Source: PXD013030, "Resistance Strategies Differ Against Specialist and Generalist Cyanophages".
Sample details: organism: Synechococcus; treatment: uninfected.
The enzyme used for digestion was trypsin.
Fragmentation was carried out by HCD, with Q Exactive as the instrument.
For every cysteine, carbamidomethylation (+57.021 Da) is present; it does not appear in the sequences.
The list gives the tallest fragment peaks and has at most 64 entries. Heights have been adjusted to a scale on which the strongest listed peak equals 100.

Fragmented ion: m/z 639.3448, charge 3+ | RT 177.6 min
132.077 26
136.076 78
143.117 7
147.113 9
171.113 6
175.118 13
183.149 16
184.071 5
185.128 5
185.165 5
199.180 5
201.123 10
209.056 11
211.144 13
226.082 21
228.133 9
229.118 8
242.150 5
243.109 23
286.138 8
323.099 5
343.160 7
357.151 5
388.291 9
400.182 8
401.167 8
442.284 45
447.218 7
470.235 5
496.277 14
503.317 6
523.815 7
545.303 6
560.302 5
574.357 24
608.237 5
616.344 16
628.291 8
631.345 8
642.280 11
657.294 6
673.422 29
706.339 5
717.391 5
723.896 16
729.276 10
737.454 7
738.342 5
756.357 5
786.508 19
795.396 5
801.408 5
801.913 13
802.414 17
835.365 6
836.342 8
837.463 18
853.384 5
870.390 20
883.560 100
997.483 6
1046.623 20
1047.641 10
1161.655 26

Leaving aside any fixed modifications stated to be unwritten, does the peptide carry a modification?
Yes, namely deamidation on N9.

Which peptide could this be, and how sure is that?
NQGGLGDIN(+0.98)YPLVADLKK, 99%

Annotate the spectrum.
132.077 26 ?
136.076 78 immonium Y
143.117 7 internal-GL-CO
147.113 9 y1
171.113 6 internal-GL
175.118 13 ?
183.149 16 internal-PL-CO
184.071 5 ?
185.128 5 ?
185.165 5 ?
199.180 5 ?
201.123 10 internal-DI-CO
209.056 11 ?
211.144 13 internal-PL
226.082 21 b2-NH3
228.133 9 internal-GGL
229.118 8 internal-DI
242.150 5 ?
243.109 23 b2
286.138 8 internal-LGD
323.099 5 ?
343.160 7 internal-GLGD
357.151 5 b4
388.291 9 y3
400.182 8 ?
401.167 8 internal-GDIN(+0.98)
442.284 45 y8(2+)
447.218 7 ?
470.235 5 b5
496.277 14 internal-PLVAD
503.317 6 y4
523.815 7 y9(2+)
545.303 6 ?
560.302 5 ?
574.357 24 y5
608.237 5 ?
616.344 16 ?
628.291 8 ?
631.345 8 ?
642.280 11 b7
657.294 6 ?
673.422 29 y6
706.339 5 ?
717.391 5 ?
723.896 16 y13(2+)
729.276 10 ?
737.454 7 ?
738.342 5 b8-NH3
756.357 5 ?
786.508 19 y7
795.396 5 ?
801.408 5 ?
801.913 13 ?
802.414 17 ?
835.365 6 ?
836.342 8 ?
837.463 18 y16(2+)
853.384 5 ?
870.390 20 b9
883.560 100 y8
997.483 6 ?
1046.623 20 y9
1047.641 10 ?
1161.655 26 y10

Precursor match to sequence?
Against the calculated m/z of 639.3423, the error is +3.9 ppm.

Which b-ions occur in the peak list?
b2, b4, b5, b7 and b9.

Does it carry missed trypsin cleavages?
1 (after K17).

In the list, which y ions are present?
y1, y3, y4, y5, y6, y7, y8, y9, y10, y13 and y16.